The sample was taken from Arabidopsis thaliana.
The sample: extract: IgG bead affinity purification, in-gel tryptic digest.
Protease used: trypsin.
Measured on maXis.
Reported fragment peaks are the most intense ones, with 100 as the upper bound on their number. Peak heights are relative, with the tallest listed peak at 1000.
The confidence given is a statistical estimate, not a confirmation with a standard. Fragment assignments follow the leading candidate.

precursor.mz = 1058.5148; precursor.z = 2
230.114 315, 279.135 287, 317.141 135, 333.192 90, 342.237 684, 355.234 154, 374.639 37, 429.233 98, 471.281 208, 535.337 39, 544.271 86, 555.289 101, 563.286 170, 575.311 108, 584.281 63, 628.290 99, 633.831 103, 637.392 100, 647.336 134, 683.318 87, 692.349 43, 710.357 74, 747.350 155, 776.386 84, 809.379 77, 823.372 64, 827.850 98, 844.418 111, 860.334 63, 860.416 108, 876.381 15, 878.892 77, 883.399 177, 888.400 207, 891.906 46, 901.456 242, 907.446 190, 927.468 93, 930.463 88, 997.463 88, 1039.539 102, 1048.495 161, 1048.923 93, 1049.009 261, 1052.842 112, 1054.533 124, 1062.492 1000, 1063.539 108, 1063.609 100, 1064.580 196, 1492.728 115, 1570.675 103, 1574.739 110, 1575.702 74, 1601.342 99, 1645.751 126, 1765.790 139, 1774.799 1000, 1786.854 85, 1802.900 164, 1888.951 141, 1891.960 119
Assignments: 342.237 [y3]; 471.281 [y4]; 637.392 [y6-H2O]; 823.372 [b15^2+]; 878.892 [b16-H2O^2+]; 1574.739 [b14]; 1645.751 [b15]; 1774.799 [b16]
Match: RIESGQESANEMELAEPLL, toss-up, 60%
Observed mass: 2115.015 Da